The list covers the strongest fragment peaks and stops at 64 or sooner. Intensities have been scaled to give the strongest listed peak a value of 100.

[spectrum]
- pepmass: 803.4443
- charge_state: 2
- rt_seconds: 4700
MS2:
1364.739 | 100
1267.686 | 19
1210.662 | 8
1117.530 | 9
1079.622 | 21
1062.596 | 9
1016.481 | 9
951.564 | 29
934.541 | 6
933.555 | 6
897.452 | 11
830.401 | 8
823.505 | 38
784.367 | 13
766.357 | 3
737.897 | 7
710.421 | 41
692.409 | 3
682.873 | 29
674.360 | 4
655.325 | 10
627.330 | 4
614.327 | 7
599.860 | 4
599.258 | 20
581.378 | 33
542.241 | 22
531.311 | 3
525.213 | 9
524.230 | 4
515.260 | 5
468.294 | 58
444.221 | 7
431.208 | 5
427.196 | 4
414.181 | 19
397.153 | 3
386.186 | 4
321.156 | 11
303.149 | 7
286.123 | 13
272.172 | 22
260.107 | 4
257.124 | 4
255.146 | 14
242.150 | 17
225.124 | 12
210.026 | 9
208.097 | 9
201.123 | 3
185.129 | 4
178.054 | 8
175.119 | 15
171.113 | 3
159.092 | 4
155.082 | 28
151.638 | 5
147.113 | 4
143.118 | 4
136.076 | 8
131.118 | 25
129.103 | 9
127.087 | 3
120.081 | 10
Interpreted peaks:
m/z 175.12: y_1 +R
m/z 272.17: y_2 +P
m/z 468.29: y_4 +PV
m/z 710.42: y_6 +E(+14.02)V
m/z 823.51: y_7 +L
m/z 951.56: y_8 +Q
m/z 1079.62: y_9 +Q
m/z 1210.66: y_10 +M
m/z 1267.69: y_11 +G
m/z 1364.74: y_12 +P
m/z 682.87: y_12^2
m/z 242.15: b_2 +IQ
m/z 655.33: b_6
m/z 255.15: y_2-NH3
m/z 692.41: y_6-H2O
m/z 933.56: y_8-H2O
m/z 934.54: y_8-NH3
m/z 1062.60: y_9-NH3
m/z 531.31: y_9-H2O^2
m/z 674.36: y_12-NH3^2
m/z 737.90: y_13-H2O^2
m/z 225.12: b_2-NH3
m/z 766.36: b_7-NH3
m/z 627.33: a_6
m/z 127.09: internal PG-CO
m/z 155.08: internal PG
m/z 257.12: internal QQ
m/z 260.11: internal MQ
m/z 286.12: internal PGM
m/z 414.18: internal QPGM
m/z 542.24: internal PGMQQ
Possible identities:
- IQPGMQQLE(+14.02)VPVPR (outside chance, 25%)
- other (favoured, 75%)
Precursor neutral mass: 1604.874 Da

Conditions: Experimental condition: organism: Montipora capitata; material: coral tissue and skeletal matrix. The sample was digested using trypsin. The instrument was Q Exactive, and the fragmentation method was HCD.